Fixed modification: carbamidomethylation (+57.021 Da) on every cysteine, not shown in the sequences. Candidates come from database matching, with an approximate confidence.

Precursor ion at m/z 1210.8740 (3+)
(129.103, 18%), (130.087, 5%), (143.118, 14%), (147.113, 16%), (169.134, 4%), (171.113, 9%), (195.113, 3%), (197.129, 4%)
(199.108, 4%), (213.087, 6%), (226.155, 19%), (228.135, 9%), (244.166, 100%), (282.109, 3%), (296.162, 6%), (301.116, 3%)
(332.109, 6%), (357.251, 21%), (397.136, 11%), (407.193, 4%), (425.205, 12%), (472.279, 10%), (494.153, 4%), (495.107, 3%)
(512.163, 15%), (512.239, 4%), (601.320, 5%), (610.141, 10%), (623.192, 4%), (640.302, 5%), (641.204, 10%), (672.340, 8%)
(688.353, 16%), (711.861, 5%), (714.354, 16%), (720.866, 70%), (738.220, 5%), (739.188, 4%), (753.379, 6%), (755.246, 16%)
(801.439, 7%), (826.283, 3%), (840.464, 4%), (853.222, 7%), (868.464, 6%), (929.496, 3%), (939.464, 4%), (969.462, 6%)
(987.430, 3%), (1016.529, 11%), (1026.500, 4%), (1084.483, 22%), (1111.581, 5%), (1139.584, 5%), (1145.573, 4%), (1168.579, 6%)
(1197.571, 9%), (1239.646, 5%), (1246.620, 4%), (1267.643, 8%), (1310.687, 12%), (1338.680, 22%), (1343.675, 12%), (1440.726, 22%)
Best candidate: GIGAGDSRPGASLGAAPDS(ph)DDENPPTESQLSEDLPK [99%]
Modifications: phosphorylation on S19 | Molecular formula: C146H233N42O64P | Monoisotopic mass: 3629.6006 Da | Explained intensity: 76% | Backbone bonds with an ion: 21 of 35 | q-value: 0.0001 | Source protein: Importin subunit alpha (NCU01249, Q1K6K3) | Position in protein: 50-85
Fragment ions:
- 129.103: y(1)-H2O
- 130.087: y(1)-NH3
- 143.118: a(2)
- 147.113: y(1)
- 171.113: b(2)
- 195.113: int(PP)
- 199.108: int(PT)
- 213.087: int(PD)
- 226.155: y(2)-H2O
- 228.135: b(3)
- 244.166: y(2)
- 296.162: int(PPT)
- 301.116: int(GAGD)
- 332.109: int(SED)
- 357.251: y(3)
- 425.205: int(PPTE)
- 472.279: y(4)
- 512.239: int(PPTES)
- 601.320: y(5)
- 610.141: int(PDS(ph)DD)
- 672.340: y(12)^2
- 688.353: y(6)
- 711.861: y(13)-H2O^2
- 714.354: b(8)
- 720.866: y(13)^2
- 739.188: int(PDS(ph)DDE)
- 801.439: y(7)
- 929.496: y(8)
- 939.464: b(11)
- 1016.529: y(9)
- 1026.500: b(12)
- 1139.584: b(13)
- 1145.573: y(10)
- 1239.646: a(15)
- 1246.620: y(11)
- 1267.643: b(15)
- 1310.687: a(16)
- 1338.680: b(16)
- 1343.675: y(12)
- 1440.726: y(13)

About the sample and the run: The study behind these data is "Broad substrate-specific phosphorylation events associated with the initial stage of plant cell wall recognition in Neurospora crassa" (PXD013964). Species: Neurospora crassa. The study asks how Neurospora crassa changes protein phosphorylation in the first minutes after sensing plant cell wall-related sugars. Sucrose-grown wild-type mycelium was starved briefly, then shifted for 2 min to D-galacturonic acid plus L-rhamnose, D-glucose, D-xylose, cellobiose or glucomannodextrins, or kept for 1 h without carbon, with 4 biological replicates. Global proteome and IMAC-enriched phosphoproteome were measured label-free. Experimental condition: strain: FGSC 2489; genotype: wild type; medium: Vogel's salts, pre-grown on 2% sucrose; treatment: glucomannodextrins; dose: 2 mM; time: 2 minute; extract: IMAC phosphopeptide enrichment. Proteolysis was carried out with trypsin. Source instrument: Q Exactive.